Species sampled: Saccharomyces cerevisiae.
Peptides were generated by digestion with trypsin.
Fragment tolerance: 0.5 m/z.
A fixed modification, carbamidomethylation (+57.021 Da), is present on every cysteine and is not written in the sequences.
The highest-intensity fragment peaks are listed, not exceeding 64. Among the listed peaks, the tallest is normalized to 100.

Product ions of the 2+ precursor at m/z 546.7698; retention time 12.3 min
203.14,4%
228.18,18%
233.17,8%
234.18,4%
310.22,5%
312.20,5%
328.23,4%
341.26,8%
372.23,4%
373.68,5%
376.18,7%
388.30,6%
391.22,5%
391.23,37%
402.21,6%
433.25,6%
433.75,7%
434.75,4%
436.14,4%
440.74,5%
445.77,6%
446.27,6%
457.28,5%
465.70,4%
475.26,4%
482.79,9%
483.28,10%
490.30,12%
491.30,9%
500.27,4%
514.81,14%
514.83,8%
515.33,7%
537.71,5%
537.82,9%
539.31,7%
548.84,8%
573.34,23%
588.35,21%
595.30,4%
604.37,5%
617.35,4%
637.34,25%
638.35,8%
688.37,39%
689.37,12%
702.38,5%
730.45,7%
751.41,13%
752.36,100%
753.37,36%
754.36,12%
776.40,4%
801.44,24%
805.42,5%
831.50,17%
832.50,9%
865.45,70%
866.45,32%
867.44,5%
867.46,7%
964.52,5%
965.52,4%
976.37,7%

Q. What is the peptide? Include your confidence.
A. GAVLDM[+15.9949]VTDR (prob. 99%)

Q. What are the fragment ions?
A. {"228.18": "b3", "341.26": "b4", "391.23": "y3", "433.25": "y7++", "482.79": "y8++", "490.30": "y4", "537.82": "parent-H2O++", "637.34": "y5", "638.35": "y5 isotope", "702.38": "b7", "752.36": "y6", "753.37": "y6 isotope", "865.45": "y7", "866.45": "y7 isotope", "964.52": "y8"}

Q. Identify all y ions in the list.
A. y3, y4, y5, y6, y7 and y8.

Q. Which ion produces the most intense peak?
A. m/z 752.36 is identified as y6, representing the last 6 residues (DMVTDR), charge 1+.

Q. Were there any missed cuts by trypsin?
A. No.

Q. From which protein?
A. CDP-diacylglycerol--inositol 3-phosphatidyltransferase (PIS1, P06197), residues 73 to 82.